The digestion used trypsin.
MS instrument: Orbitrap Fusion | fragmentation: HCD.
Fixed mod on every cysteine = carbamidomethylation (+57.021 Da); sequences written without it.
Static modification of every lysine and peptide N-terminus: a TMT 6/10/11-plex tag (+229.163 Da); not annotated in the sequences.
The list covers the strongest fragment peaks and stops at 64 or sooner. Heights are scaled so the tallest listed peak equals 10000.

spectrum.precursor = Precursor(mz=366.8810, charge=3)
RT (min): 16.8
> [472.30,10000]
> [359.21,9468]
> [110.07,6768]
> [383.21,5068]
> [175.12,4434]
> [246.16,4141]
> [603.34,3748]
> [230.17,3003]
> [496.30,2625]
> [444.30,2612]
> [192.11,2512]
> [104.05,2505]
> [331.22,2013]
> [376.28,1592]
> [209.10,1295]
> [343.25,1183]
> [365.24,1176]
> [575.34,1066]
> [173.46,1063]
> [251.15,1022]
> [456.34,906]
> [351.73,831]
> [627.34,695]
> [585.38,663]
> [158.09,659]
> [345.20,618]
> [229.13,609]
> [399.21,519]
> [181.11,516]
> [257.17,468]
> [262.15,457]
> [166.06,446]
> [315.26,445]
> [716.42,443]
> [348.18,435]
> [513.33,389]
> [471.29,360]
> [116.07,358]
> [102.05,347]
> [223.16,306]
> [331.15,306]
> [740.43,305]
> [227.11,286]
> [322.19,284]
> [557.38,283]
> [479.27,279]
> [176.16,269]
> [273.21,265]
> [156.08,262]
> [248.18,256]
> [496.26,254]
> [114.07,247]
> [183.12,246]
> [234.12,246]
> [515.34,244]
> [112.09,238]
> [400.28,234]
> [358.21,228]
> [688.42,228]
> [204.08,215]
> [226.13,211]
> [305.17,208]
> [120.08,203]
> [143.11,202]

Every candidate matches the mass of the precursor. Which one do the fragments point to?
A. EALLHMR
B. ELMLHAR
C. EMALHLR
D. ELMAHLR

B fits best.

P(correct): 0.99
Peak labels:
102.05: immonium E
104.05: immonium M
110.07: immonium H
112.09: immonium R-NH3
158.09: y1-NH3
175.12: y1
181.11: internal HA-CO
192.11: y3^2
209.10: internal HA
223.16: internal LH-CO
229.13: y2-NH3
230.17: intact tag
246.16: y2
251.15: internal LH
322.19: internal LHA
331.22: a1
359.21: b1
383.21: y3
444.30: a2
472.30: b2
479.27: y4-NH3
496.30: y4
575.34: a3
603.34: b3
627.34: y5
688.42: a4
716.42: b4
740.43: y6